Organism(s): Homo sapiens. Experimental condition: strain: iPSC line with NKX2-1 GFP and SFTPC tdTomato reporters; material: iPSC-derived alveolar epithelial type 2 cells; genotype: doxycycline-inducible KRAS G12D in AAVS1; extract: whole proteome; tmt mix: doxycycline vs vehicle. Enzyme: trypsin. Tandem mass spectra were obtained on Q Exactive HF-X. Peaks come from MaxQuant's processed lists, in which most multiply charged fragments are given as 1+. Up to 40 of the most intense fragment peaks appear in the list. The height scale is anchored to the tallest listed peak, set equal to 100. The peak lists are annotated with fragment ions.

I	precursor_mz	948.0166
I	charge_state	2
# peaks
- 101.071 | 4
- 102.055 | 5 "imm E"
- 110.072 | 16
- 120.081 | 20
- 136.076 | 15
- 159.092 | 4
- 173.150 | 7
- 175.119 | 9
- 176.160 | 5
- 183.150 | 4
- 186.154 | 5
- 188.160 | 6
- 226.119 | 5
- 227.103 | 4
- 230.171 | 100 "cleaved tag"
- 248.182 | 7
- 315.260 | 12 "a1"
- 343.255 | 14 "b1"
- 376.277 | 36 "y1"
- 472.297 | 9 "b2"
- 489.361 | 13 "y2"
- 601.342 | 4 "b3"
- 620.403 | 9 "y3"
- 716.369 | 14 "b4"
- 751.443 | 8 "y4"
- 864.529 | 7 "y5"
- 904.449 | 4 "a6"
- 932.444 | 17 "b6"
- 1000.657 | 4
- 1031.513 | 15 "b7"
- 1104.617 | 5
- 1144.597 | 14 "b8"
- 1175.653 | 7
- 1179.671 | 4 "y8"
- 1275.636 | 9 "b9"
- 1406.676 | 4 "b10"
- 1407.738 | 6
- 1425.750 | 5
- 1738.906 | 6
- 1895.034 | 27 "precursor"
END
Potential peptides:
1. [TMT6plex]-IEEDSEVLMMIK[TMT6plex] | 0.99
Formula: C77[13C]8H145N15[15N]2O26S2
Calculated monoisotopic mass: 1894.0197 Da
Mass error: -0.6 ppm
Explained intensity: 69%
Backbone bonds with an ion: 10 of 11
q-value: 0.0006
Source protein: Protein CutA (CUTA, O60888)
Location: 113-124
Measured neutral mass: 1894.019 Da